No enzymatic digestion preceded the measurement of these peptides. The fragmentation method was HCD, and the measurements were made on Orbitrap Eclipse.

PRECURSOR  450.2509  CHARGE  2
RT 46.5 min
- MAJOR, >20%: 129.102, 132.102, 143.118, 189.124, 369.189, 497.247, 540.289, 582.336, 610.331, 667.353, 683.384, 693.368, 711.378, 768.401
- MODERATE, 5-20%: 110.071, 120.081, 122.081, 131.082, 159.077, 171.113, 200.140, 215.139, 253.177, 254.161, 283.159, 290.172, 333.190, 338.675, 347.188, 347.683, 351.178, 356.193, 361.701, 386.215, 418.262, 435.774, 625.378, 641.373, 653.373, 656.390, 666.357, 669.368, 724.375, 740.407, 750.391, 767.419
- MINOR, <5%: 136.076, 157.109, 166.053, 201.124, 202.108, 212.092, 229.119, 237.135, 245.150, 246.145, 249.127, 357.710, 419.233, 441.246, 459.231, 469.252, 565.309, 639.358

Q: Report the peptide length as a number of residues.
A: Length: 8 residues.

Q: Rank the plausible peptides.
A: RPDQLTGL (prob. 99%)

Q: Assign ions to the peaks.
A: 497.25 is b4, 189.12 is y2, 132.10 is y1, 610.33 is b5, 768.40 is b7, 369.19 is b3, 711.38 is b6, 582.34 is a5, 683.38 is a6, 693.37 is b6-H2O, 159.08 is internal TG, 254.16 is b2, 356.19 is b6++, 290.17 is y3, 215.14 is internal LT, 740.41 is a7, 347.19 is b6-H2O++, 171.11 is y2-H2O, 131.08 is internal TG-CO, 750.39 is b7-H2O, 351.18 is b3-H2O, 347.68 is b6-NH3++, 237.14 is b2-NH3, 249.13 is b4++, 469.25 is a4, 441.25 is p-H2O++

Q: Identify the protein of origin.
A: Plectin (PLEC, Q15149), residues 3337 to 3344.